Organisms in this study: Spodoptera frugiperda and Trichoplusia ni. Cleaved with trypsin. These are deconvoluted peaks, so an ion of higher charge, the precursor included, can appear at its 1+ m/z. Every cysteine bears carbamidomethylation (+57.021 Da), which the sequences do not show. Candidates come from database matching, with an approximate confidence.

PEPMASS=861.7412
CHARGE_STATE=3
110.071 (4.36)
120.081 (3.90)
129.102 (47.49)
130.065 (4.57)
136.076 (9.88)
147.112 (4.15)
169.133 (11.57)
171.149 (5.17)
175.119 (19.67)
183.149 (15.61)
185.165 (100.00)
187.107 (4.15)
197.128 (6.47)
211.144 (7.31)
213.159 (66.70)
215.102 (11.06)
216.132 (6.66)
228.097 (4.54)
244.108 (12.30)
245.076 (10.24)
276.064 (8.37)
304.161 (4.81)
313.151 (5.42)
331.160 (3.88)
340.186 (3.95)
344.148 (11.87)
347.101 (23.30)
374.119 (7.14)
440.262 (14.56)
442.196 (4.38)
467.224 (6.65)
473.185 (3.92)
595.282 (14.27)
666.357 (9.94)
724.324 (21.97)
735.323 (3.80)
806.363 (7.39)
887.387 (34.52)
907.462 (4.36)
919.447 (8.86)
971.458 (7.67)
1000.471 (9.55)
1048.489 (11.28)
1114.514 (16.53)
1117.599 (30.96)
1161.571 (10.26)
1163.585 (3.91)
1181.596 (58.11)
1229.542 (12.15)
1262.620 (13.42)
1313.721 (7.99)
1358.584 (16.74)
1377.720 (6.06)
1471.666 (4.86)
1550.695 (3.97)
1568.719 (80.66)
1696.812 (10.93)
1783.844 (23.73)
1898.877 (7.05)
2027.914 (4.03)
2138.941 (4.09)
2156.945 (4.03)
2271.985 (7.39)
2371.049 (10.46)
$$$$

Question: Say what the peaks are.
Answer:
175.119: y1 +R
304.161: y2 +E
467.224: y3 +Y
595.282: y4 +Q
724.324: y5 +E
1000.471: y7 +LY
1114.514: y8 +N
1229.542: y9 +D
1358.584: y10 +E
1471.666: y11 +I
1568.719: y12 +P
1783.844: y14 +SK
1898.877: y15 +N(deam)
2027.914: y16 +E
2156.945: y17 +E
2271.985: y18 +D
2371.049: y19 +V
213.159: b2 +LV
1696.812: b15
1550.695: y12-H2O
2138.941: y17-H2O
185.165: a2
183.149: internal PI-CO
187.107: internal VD-CO
211.144: internal PI
215.102: internal VD
216.132: internal SK
245.076: internal DE
313.151: internal N(deam)SK-H2O
331.160: internal N(deam)SK
340.186: internal PIE
374.119: internal DEE
473.185: internal VDEE
136.076: Y immonium

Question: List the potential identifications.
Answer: LVVDEEN(deam)SKPIEDNLYEQYER (98%)